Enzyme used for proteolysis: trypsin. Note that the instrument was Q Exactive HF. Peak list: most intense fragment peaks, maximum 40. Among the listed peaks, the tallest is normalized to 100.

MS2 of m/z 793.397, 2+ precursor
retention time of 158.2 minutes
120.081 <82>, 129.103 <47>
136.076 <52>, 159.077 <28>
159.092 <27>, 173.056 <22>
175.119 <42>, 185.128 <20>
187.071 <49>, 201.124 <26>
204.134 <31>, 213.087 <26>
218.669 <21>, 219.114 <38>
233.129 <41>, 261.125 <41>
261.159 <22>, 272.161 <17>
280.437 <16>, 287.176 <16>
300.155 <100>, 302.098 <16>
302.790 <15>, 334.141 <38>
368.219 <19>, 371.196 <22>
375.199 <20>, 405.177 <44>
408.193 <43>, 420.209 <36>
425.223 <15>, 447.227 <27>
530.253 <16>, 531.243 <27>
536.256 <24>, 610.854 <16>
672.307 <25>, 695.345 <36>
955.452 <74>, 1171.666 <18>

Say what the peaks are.
b3+ (300.155); F immonium (120.081); y8+ (955.452); Y immonium (136.076); b2+ (187.071); y1-H2O+ (129.103); int(PYF) (408.193); int(PY-CO) (233.129); int(PY) (261.125); int(FA) (219.114); y4+ (420.209); y2+ (204.134); a2+ (159.077); y5-NH3+ (531.243); b4+ (447.227); int(IF) (261.159); int(DG) (173.056); int(AI) (185.128); a3+ (272.161); y5-H2O+ (530.253)

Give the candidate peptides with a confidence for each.
DAIFALPYFQTDGK (99%)

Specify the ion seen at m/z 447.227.
That peak, m/z 447.227, is b4+: the first 4 residues (DAIF), charge 1+.

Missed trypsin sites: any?
It has none.

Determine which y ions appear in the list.
y2, y4 and y8.